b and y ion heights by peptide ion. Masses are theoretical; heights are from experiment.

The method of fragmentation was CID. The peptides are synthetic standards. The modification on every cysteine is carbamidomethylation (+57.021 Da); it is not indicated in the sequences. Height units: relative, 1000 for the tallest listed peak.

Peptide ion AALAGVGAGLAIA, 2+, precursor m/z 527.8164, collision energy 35
pic 203.139 / 20 (y2+)
pic 256.166 / 20 (b3+)
pic 274.176 / 10 (y3+)
pic 327.203 / 40 (b4+)
pic 384.224 / 50 (b5+)
pic 387.260 / 20 (y4+)
pic 444.282 / 50 (y5+)
pic 483.293 / 1000 (b6+)
pic 515.319 / 80 (y6+)
pic 572.340 / 400 (y7+)
pic 611.351 / 80 (b8+)
pic 668.373 / 40 (b9+)
pic 671.409 / 50 (y8+)
pic 728.430 / 60 (y9+)
pic 781.457 / 30 (b10+)
pic 799.467 / 50 (y10+)
pic 852.494 / 140 (b11+)
pic 965.578 / 30 (b12+)

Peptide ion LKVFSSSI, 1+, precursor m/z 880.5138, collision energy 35
pic 306.166 / 50 (y3+)
pic 341.255 / 100 (b3+)
pic 393.198 / 130 (y4+)
pic 488.323 / 390 (b4+)
pic 540.266 / 360 (y5+)
pic 575.355 / 410 (b5+)
pic 639.335 / 270 (y6+)
pic 662.387 / 700 (b6+)
pic 749.419 / 1000 (b7+)
pic 767.430 / 340 (y7+)

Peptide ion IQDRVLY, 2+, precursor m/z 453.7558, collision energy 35
pic 182.081 / 420 (y1+)
pic 242.150 / 210 (b2+)
pic 295.165 / 150 (y2+)
pic 306.677 / 30 (b5++)
pic 357.177 / 40 (b3+)
pic 363.219 / 350 (b6++)
pic 394.234 / 10 (y3+)
pic 397.214 / 80 (y6++)
pic 513.278 / 40 (b4+)
pic 550.335 / 50 (y4+)
pic 612.346 / 350 (b5+)
pic 665.362 / 770 (y5+)
pic 725.430 / 1000 (b6+)
pic 793.420 / 130 (y6+)

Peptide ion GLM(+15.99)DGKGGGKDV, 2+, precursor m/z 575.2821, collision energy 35
pic 233.113 / 69 (y2+)
pic 318.148 / 52 (b3+)
pic 416.712 / 17 (y9++)
pic 418.230 / 34 (y4+)
pic 433.175 / 155 (b4+)
pic 459.229 / 121 (b10++)
pic 475.251 / 52 (y5+)
pic 490.197 / 759 (b5+)
pic 516.743 / 1000 (b11++)
pic 532.273 / 207 (y6+)
pic 546.771 / 52 (y11++)
pic 618.292 / 52 (b6+)
pic 660.367 / 34 (y7+)
pic 675.313 / 17 (b7+)
pic 717.389 / 310 (y8+)
pic 732.334 / 34 (b8+)
pic 789.356 / 34 (b9+)
pic 832.416 / 241 (y9+)
pic 917.451 / 138 (b10+)
pic 979.451 / 86 (y10+)

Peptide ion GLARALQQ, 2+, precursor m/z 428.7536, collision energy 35
pic 147.076 / 330 (y1+)
pic 171.113 / 70 (b2+)
pic 242.150 / 40 (b3+)
pic 275.135 / 230 (y2+)
pic 343.701 / 40 (y6++)
pic 355.719 / 120 (b7++)
pic 388.219 / 50 (y3+)
pic 398.251 / 80 (b4+)
pic 400.243 / 10 (y7++)
pic 459.256 / 40 (y4+)
pic 469.288 / 70 (b5+)
pic 582.372 / 570 (b6+)
pic 615.357 / 50 (y5+)
pic 686.394 / 170 (y6+)
pic 710.431 / 1000 (b7+)

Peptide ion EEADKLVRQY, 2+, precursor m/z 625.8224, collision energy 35
pic 259.092 / 60 (b2+)
pic 310.140 / 70 (y2+)
pic 330.130 / 20 (b3+)
pic 339.700 / 10 (y5++)
pic 403.748 / 350 (y6++)
pic 445.157 / 70 (b4+)
pic 461.261 / 100 (y7++)
pic 466.241 / 800 (y3+)
pic 471.256 / 90 (b8++)
pic 496.780 / 700 (y8++)
pic 535.285 / 430 (b9++)
pic 561.301 / 350 (y9++)
pic 565.309 / 840 (y4+)
pic 573.251 / 60 (b5+)
pic 678.393 / 1000 (y5+)
pic 686.336 / 140 (b6+)
pic 785.404 / 180 (b7+)
pic 806.488 / 460 (y6+)
pic 921.515 / 180 (y7+)
pic 941.505 / 140 (b8+)
pic 992.552 / 130 (y8+)
pic 1069.564 / 10 (b9+)

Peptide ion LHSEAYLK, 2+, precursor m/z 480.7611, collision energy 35
pic 147.113 / 30 (y1+)
pic 234.116 / 170 (b4++)
pic 251.150 / 610 (b2+)
pic 260.197 / 20 (y2+)
pic 338.182 / 40 (b3+)
pic 423.260 / 30 (y3+)
pic 424.219 / 750 (y7++)
pic 467.225 / 40 (b4+)
pic 494.297 / 40 (y4+)
pic 623.340 / 60 (y5+)
pic 701.325 / 40 (b6+)
pic 710.372 / 1000 (y6+)
pic 814.409 / 90 (b7+)
pic 847.431 / 10 (y7+)

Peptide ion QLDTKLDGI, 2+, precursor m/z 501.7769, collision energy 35
pic 189.123 / 318 (y2+)
pic 242.150 / 182 (b2+)
pic 304.150 / 182 (y3+)
pic 350.205 / 45 (b6++)
pic 357.177 / 91 (b3+)
pic 381.206 / 318 (y7++)
pic 407.719 / 182 (b7++)
pic 417.234 / 318 (y4+)
pic 436.230 / 1000 (b8++)
pic 437.748 / 227 (y8++)
pic 458.225 / 455 (b4+)
pic 545.329 / 818 (y5+)
pic 646.377 / 455 (y6+)
pic 761.404 / 909 (y7+)
pic 814.430 / 45 (b7+)
pic 871.452 / 273 (b8+)
pic 874.488 / 45 (y8+)

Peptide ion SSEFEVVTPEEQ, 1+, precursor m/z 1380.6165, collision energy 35
pic 502.214 / 810 (y4+)
pic 580.225 / 30 (b5+)
pic 603.262 / 930 (y5+)
pic 679.293 / 130 (b6+)
pic 702.330 / 260 (y6+)
pic 778.362 / 190 (b7+)
pic 801.399 / 110 (y7+)
pic 879.409 / 1000 (b8+)
pic 930.441 / 60 (y8+)
pic 976.462 / 30 (b9+)
pic 1077.510 / 60 (y9+)
pic 1105.505 / 150 (b10+)
pic 1206.552 / 60 (y10+)
pic 1234.547 / 690 (b11+)